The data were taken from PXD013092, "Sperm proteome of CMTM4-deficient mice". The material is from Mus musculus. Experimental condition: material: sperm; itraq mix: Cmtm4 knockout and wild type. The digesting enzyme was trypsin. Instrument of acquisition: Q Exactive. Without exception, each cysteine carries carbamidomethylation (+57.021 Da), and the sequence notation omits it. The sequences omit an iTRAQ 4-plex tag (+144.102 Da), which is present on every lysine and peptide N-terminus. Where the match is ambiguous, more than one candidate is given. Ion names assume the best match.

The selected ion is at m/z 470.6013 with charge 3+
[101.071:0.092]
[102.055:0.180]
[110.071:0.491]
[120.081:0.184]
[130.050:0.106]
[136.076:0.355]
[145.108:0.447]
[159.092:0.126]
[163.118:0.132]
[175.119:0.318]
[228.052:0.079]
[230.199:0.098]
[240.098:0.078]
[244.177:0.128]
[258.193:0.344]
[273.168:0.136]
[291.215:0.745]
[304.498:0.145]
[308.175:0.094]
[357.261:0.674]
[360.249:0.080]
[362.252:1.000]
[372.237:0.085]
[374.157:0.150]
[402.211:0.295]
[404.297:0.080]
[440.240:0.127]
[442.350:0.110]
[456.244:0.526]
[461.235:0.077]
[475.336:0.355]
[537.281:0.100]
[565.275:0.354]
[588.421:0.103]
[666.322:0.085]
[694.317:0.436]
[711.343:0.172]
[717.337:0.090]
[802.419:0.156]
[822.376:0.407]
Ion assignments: 101.071 (immonium Q), 102.055 (immonium E), 136.076 (immonium Y), 145.108 (tag ion), 273.168 (b1), 291.215 (y1), 362.252 (y2), 402.211 (b2), 475.336 (y3), 537.281 (a3), 565.275 (b3), 588.421 (y4), 666.322 (a4), 694.317 (b4), 822.376 (b5)
Plausible peptides:
  QEYEQLIAK 99%
Formula: C58[13C]6H104N14[15N]2O19 | Monoisotopic mass: 1408.7806 Da | Precursor mass error: +1.1 ppm | Share of listed intensity explained: 52% | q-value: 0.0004 | From protein: Keratin, type I cytoskeletal 9 (KRT9, P35527) | Position in protein: 328-336 | Organism: Homo sapiens | Precursor neutral mass: 1408.782 Da